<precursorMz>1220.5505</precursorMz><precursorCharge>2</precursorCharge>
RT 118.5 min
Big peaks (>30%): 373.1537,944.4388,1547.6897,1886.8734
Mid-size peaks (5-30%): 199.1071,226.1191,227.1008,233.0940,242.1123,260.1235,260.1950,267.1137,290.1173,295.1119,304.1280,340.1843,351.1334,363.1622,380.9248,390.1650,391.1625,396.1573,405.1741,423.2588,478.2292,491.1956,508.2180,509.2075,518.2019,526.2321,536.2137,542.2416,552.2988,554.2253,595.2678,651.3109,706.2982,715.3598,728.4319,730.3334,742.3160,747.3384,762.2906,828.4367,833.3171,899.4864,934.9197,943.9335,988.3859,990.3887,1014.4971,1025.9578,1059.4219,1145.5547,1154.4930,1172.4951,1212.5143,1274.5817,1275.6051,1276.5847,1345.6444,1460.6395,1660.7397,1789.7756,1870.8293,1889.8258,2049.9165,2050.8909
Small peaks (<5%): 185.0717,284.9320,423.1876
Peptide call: MTGTYPELSDAEMDALYEYLK
ID confidence: 99%
Next best: nothing close
Mods: none; Formula: C108H162N22O38S2; Mass error: +0.1 ppm; Explained intensity: 69%; Protein match: Cytochrome c oxidase subunit 2 (BATR1942_05220, A0ABM5LVZ4); Taxon: Bacillus atrophaeus
Marked peaks: 199.1071 = internal-PE-CO | 227.1008 = internal-PE | 233.0940 = b2 | 242.1123 = internal-TGT-H2O | 260.1235 = internal-TGT | 260.1950 = y2 | 290.1173 = b3 | 340.1843 = internal-PEL | 373.1537 = b4-H2O | 390.1650 = internal-YPE | 391.1625 = b4 | 423.1876 = internal-TGTY | 423.2588 = y3 | 526.2321 = a5 | 536.2137 = b5-H2O | 542.2416 = internal-PELSD | 552.2988 = y4 | 554.2253 = b5 | 715.3598 = y5 | 828.4367 = y6 | 899.4864 = y7 | 934.9197 = y16-H2O²⁺ | 943.9335 = y16²⁺ | 944.4388 = y16²⁺ iso1 | 1014.4971 = y8 | 1145.5547 = y9 | 1274.5817 = y10 | 1345.6444 = y11 | 1460.6395 = y12 | 1547.6897 = y13 | 1660.7397 = y14 | 1789.7756 = y15 | 1886.8734 = y16 | 2049.9165 = y17

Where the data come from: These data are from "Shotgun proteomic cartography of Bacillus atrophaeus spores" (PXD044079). Sample organism: Bacillus atrophaeus ATCC 9372. Experimental condition: strain: ATCC 9372; material: spores; extract: SDS-PAGE single band, trypsin digest. Protein cleavage by trypsin. Measurements were performed with Q Exactive HF as the instrument.